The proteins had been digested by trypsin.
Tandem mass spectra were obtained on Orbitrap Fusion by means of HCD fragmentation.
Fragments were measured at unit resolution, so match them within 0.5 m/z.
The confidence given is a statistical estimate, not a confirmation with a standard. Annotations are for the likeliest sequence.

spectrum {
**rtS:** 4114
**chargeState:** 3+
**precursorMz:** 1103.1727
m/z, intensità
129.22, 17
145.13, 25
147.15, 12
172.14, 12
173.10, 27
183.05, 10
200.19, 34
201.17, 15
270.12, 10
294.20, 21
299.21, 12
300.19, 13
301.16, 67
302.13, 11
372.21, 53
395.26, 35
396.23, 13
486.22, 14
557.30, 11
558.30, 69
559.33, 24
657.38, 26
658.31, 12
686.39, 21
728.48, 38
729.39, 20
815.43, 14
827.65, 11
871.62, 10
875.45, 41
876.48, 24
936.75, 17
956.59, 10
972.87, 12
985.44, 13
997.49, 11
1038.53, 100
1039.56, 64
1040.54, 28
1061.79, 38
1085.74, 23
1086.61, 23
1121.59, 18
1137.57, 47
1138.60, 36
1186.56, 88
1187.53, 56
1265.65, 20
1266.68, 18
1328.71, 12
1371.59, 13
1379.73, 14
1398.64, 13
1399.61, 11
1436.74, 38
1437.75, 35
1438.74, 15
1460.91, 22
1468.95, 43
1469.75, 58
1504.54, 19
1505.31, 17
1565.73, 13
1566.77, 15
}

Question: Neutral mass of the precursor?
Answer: That works out to 3306.496 Da: (m/z − 1.00728) × 3.

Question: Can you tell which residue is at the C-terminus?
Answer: Lysine, i.e. K.

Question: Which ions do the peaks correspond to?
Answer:
147.15	y1 +K
294.20	y2 +F
395.26	y3 +T
558.30	y4 +Y
657.38	y5 +V
728.48	y6 +A
875.45	y7 +F
1038.53	y8 +Y
1137.57	y9 +V
1265.65	y10 +Q
1379.73	y11 +N
1436.74	y12 +G
1565.73	y13 +E
1061.79	y19(2+)
1468.95	y26(2+)
1504.54	y27(2+) +A
173.10	b2 +TA
301.16	b3 +Q
372.21	b4 +A
1186.56	b11
1398.64	b13 +PD
936.75	b18(2+)
129.22	y1-18
145.13	a2
956.59	b9 or b19-17(2+)
396.23	y3 iso1
559.33	y4 iso1
658.31	y5 iso1
729.39	y6 iso1
876.48	y7 iso1
1039.56	y8 iso1
1138.60	y9 iso1
1187.53	b11 iso1
1266.68	y10 iso1
1399.61	b13 iso1
1437.75	y12 iso1
1566.77	y13 iso1

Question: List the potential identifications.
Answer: TAQAPEDRSTEPDGSEAEGNQVYFAVYTFK
Confidence in the match: 99%

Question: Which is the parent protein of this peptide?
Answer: Dynamin-binding protein (DNMBP, Q6XZF7), residues 1496 to 1525.